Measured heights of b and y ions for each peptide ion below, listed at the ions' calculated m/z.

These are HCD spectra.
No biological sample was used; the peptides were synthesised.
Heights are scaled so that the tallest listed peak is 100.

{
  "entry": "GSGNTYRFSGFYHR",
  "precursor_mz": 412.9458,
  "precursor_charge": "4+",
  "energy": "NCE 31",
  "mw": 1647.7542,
  "peakList": {"970.438": [1, "b(9)"],"913.432": [7, "y(7)"],"883.406": [6, "b(8)"],"766.363": [13, "y(6)"],"752.858": [4, "y(12)^2+"],"736.337": [1, "b(7)"],"724.347": [7, "y(11)^2+"],"679.331": [35, "y(5)"],"667.325": [100, "y(10)^2+"],"622.310": [21, "y(4)"],"616.802": [81, "y(9)^2+"],"535.270": [26, "y(8)^2+"],"502.241": [3, "y(12)^3+"],"483.234": [3, "y(11)^3+"],"475.241": [98, "y(3)"],"457.219": [6, "y(7)^2+"],"445.219": [13, "y(10)^3+"],"442.206": [1, "b(8)^2+"],"411.537": [9, "y(9)^3+"],"383.685": [8, "y(6)^2+"],"357.182": [4, "y(8)^3+"],"340.169": [12, "y(5)^2+"],"312.178": [68, "y(2)"],"311.658": [18, "y(4)^2+"],"238.124": [24, "y(3)^2+"],"227.115": [3, "y(5)^3+"],"202.082": [1, "b(3)"],"175.119": [54, "y(1)"],"156.593": [14, "y(2)^2+"],"145.061": [42, "b(2)"]}
}

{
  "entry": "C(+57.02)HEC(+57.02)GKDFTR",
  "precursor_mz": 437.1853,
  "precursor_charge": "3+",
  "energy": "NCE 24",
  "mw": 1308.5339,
  "peakList": {"723.378": [5, "y(6)"],"644.192": [29, "b(5)"],"587.170": [4, "b(4)"],"575.259": [59, "y(9)^2+"],"538.262": [100, "y(4)"],"506.729": [87, "y(8)^2+"],"444.160": [29, "b(7)^2+"],"442.208": [45, "y(7)^2+"],"427.139": [15, "b(3)"],"423.235": [43, "y(3)"],"386.647": [10, "b(6)^2+"],"362.193": [9, "y(6)^2+"],"333.682": [3, "y(5)^2+"],"298.097": [47, "b(2)"],"276.167": [12, "y(2)"],"175.119": [14, "y(1)"]}
}

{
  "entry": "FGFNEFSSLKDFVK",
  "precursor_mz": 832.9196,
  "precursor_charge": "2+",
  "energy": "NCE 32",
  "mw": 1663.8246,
  "peakList": {"1518.726": [10, "b(13)"],"1517.763": [9, "y(13)"],"1419.658": [13, "b(12)"],"1313.674": [33, "y(11)"],"1272.589": [18, "b(11)"],"1199.631": [34, "y(10)"],"1070.588": [86, "y(9)"],"923.520": [84, "y(8)"],"836.488": [37, "y(7)"],"759.385": [31, "y(13)^2+"],"749.456": [14, "y(6)"],"730.875": [21, "y(12)^2+"],"657.340": [30, "y(11)^2+"],"636.372": [28, "y(5)"],"595.251": [17, "b(5)"],"535.798": [10, "y(9)^2+"],"508.277": [36, "y(4)"],"466.208": [11, "b(4)"],"393.250": [31, "y(3)"],"352.166": [15, "b(3)"],"246.181": [25, "y(2)"],"205.097": [34, "b(2)"],"147.113": [100, "y(1)"]}
}

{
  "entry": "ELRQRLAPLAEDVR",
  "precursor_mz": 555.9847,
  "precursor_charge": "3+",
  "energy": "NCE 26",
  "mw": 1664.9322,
  "peakList": {"870.468": [1, "y(8)"],"799.431": [2, "y(7)"],"746.418": [2, "b(13)^2+"],"696.883": [100, "b(12)^2+"],"639.370": [1, "b(11)^2+"],"634.359": [1, "y(11)^2+"],"589.294": [1, "y(5)"],"539.330": [1, "b(9)^2+"],"434.262": [1, "b(7)^2+"],"400.219": [1, "y(7)^2+"],"398.743": [1, "b(6)^2+"],"389.214": [1, "y(3)"],"342.201": [1, "b(5)^2+"],"274.187": [58, "y(2)"],"175.119": [2, "y(1)"]}
}

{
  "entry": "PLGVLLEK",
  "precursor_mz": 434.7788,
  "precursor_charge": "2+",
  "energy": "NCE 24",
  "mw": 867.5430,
  "peakList": {"771.497": [43, "y(7)"],"722.445": [3, "b(7)"],"658.413": [100, "y(6)"],"601.392": [2, "y(5)"],"593.402": [4, "b(6)"],"502.324": [7, "y(4)"],"480.318": [6, "b(5)"],"389.239": [5, "y(3)"],"386.252": [2, "y(7)^2+"],"367.234": [5, "b(4)"],"276.155": [7, "y(2)"],"268.166": [4, "b(3)"],"211.144": [26, "b(2)"],"147.113": [12, "y(1)"]}
}